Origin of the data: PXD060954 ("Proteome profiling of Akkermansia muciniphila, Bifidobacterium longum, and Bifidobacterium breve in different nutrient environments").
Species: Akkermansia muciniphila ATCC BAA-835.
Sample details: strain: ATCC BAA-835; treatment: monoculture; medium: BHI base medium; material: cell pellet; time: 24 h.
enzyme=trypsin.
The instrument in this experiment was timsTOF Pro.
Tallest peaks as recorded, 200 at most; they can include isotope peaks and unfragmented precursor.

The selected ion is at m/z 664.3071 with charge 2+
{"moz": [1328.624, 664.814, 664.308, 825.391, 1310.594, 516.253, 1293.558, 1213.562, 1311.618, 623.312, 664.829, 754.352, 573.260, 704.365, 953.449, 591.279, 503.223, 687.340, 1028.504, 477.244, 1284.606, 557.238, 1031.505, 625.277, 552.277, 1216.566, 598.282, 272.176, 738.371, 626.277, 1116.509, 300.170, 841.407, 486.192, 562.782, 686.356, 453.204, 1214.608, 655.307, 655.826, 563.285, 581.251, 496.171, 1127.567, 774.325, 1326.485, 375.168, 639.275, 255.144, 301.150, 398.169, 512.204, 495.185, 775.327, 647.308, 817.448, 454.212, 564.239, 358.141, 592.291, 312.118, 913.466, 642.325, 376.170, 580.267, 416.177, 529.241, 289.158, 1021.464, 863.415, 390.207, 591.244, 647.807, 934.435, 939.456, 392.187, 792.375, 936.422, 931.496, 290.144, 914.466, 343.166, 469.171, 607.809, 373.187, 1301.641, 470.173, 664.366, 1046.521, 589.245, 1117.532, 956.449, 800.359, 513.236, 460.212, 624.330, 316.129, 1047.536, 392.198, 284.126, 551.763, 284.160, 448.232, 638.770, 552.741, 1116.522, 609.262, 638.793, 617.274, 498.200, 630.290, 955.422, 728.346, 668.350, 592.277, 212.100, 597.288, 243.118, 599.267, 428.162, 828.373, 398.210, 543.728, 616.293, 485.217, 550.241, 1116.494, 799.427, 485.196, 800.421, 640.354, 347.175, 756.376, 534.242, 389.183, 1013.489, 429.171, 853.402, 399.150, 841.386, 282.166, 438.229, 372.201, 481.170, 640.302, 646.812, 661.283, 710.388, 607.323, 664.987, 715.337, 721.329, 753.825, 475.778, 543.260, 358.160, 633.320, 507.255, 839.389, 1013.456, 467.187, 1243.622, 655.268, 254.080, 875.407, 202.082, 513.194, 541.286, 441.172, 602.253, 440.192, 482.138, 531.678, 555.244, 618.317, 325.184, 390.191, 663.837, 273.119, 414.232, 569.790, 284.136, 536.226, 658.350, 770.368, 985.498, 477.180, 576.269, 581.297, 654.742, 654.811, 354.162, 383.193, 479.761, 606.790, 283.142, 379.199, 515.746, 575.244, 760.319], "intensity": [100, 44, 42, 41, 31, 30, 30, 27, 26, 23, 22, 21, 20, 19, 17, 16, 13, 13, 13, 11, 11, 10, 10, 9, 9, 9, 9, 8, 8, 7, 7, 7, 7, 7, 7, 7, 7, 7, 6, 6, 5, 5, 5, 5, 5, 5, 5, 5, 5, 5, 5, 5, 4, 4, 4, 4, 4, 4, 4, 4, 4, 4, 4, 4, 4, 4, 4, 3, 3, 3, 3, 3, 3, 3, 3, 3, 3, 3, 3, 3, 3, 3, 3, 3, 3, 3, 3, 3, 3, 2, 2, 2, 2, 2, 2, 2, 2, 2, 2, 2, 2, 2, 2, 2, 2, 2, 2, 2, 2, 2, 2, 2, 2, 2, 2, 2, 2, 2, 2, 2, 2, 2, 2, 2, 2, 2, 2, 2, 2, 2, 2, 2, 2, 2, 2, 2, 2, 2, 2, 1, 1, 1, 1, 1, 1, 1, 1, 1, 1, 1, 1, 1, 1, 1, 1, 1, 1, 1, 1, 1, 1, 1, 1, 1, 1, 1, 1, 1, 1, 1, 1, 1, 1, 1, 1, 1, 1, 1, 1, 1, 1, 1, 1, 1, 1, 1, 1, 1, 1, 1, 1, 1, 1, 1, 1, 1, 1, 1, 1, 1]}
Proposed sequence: NPYQAMAVYDR
Confidence in the match: very high
Mods: none
Precursor mass error: -2.3 ppm
Protein: Uncharacterized protein (Amuc_1473, B2UL22)
Peaks accounted for:
* 290.144 = y2
* 453.204 = y3
* 552.277 = y4
* 623.312 = y5
* 754.352 = y6
* 825.391 = y7
* 953.449 = y8
* 1116.509 = y9
* 1213.562 = y10
* 212.100 = b2
* 375.168 = b3
* 503.223 = b4
* 875.407 = b8
* 273.119 = y2-17
* 936.422 = y8-17
* 550.241 = y9-17^2
* 598.282 = y10-18^2
* 358.141 = b3-17
* 485.217 = b4-18
* 486.192 = b4-17
* 557.238 = b5-17
* 655.307 = parent-18^2
* 664.308 = parent^2
* 373.187 = AMAV internal
* 389.183 = PYQ internal
* 664.814 = parent^2 isotope